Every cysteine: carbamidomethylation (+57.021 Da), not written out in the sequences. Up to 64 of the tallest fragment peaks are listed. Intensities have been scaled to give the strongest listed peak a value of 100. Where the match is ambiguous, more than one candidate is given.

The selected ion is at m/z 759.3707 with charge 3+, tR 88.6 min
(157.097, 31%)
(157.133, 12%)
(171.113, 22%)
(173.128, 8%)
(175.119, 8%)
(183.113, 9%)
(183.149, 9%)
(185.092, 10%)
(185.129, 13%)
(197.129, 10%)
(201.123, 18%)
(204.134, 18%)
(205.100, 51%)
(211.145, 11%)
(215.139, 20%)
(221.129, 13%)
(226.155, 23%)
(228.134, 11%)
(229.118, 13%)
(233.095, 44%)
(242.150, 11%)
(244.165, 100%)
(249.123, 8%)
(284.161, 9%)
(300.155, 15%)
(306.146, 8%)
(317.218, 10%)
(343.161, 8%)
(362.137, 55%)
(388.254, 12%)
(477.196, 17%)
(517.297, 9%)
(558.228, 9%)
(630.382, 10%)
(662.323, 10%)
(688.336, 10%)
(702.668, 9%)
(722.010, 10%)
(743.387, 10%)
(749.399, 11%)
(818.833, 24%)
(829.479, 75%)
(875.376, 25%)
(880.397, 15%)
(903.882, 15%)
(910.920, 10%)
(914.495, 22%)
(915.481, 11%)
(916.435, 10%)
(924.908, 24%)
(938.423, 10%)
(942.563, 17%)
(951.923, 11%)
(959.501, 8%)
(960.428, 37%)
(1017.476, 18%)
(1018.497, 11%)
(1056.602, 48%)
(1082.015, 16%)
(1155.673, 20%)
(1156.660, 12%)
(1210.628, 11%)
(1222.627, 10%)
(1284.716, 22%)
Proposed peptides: {"IGATDNITEIPQDDDLVALPK, carrying a calcium ion in place of two protons (+37.947 Da) at an undetermined site": "uncertain, 40%"}
Peaks accounted for:
- y2, 244.165
- y2-H2O, 226.155
- b2, 171.113
- y20^2, 1082.015
- y11, 1210.628
- b3, 242.150
- y19^3, 702.668

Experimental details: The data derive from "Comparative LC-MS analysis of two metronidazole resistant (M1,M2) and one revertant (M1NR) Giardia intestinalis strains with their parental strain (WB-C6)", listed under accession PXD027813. Organism: Giardia lamblia ATCC 50803. Experimental condition: material: trophozoite cells; medium: TYI-S-33; strain: WB-C6; genotype: parental, metronidazole sensitive. Enzymatic digestion was performed using trypsin. Instrument: Q Exactive Plus; fragmentation: HCD.